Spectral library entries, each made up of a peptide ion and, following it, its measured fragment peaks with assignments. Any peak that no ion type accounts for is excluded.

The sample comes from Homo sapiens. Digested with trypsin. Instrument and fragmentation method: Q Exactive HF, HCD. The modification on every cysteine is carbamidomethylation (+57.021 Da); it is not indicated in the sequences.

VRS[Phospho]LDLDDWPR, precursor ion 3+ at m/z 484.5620
[158.0931:395] "y1-NH3"
[159.0923:616] "immonium W"
[175.1196:743] "y1"
[272.1725:810] "y2"
[458.2523:800] "y3"
[553.3107:490] "b5-H3PO4"
[573.2790:759] "y4"
[590.7519:483] "b9++"
[651.2886:999] "b5"
[688.3068:670] "y5"
Confidence in the match: high, 99%

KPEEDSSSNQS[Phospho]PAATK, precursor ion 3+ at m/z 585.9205
[129.1030:720] "y1-H2O"
[130.0870:233] "y1-NH3"
[147.1134:471] "y1"
[226.1557:172] "b2"
[230.1509:142] "y2-H2O"
[244.1481:273] "y5++"
[248.1615:732] "y2"
[278.6589:149] "y6-H3PO4++"
[319.1986:375] "y3"
[390.2358:160] "y4"
[391.6771:159] "y7++"
[487.2892:999] "y5"
[556.3116:448] "y6-H3PO4"
[599.2699:298] "b5"
[654.2881:309] "y6"
[668.2915:299] "b6-H2O"
[686.3012:524] "b6"
[755.3244:347] "b7-H2O"
[765.3193:202] "y7-NH3"
[773.3337:543] "b7"
[842.3555:333] "b8-H2O"
[860.3663:420] "b8"
[974.4074:194] "b9"
Confidence in the match: high, 99%

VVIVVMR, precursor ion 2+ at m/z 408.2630
[158.0929:73] "y1-NH3"
[171.1493:770] "a2"
[175.1191:457] "y1"
[185.1652:181] "int(VI-CO)"
[199.1443:350] "b2"
[213.1599:118] "int(VI)"
[289.1327:130] "y2-NH3"
[306.1602:61] "y2"
[312.2289:80] "b3"
[388.2010:69] "y3-NH3"
[405.2278:247] "y3"
[504.2954:404] "y4"
[617.3801:999] "y5"
[716.4508:121] "y6"
Confidence in the match: fairly high, 95%

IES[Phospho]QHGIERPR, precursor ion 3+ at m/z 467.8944
[110.0720:48] "immonium H"
[175.1196:34] "y1"
[215.1399:122] "a2"
[243.1349:52] "b2"
[272.1728:34] "y2"
[364.2149:79] "y6++"
[432.7449:114] "y7++"
[435.2353:489] "precursor-H3PO4+++"
[496.7747:79] "y8++"
[531.2857:433] "y9-H3PO4++"
[540.2907:29] "y4-NH3"
[580.2747:49] "y9++"
[595.8073:999] "y10-H3PO4++"
Confidence in the match: high, 99%